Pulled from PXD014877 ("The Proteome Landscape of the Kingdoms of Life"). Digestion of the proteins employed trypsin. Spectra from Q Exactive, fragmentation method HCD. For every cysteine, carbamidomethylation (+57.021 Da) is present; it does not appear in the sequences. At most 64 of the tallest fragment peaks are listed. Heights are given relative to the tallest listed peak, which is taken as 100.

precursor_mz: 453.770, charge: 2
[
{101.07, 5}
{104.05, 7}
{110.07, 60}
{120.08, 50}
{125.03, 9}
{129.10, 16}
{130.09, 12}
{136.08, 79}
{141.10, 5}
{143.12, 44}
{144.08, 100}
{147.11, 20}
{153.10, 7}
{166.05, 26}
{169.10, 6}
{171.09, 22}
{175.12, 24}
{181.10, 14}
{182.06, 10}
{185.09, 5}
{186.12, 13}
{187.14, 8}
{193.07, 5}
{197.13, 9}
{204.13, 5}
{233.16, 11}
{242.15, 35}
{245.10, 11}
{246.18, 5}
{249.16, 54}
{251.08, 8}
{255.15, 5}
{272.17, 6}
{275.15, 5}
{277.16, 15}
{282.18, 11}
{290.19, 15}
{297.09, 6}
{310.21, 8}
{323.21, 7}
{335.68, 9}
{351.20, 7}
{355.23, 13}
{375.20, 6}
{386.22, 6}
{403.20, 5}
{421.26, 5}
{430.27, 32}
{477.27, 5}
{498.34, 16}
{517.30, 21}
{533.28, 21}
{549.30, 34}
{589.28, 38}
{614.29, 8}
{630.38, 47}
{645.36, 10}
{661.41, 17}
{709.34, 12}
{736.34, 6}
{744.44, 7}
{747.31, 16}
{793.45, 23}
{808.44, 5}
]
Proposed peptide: LYLSPSVK - 99%
Chemical formula: C43H71N9O12 | Monoisotopic mass: 905.5222 Da | Bond coverage: 6 of 7 | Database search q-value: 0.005 | Measured neutral mass: 905.525 Da
Annotated peaks: {"129.10": "y1-H2O", "130.09": "y1-NH3", "136.08": "immonium Y", "147.11": "y1", "246.18": "y2", "249.16": "a2", "277.16": "b2", "430.27": "y4", "477.27": "b4", "517.30": "y5", "630.38": "y6", "793.45": "y7"}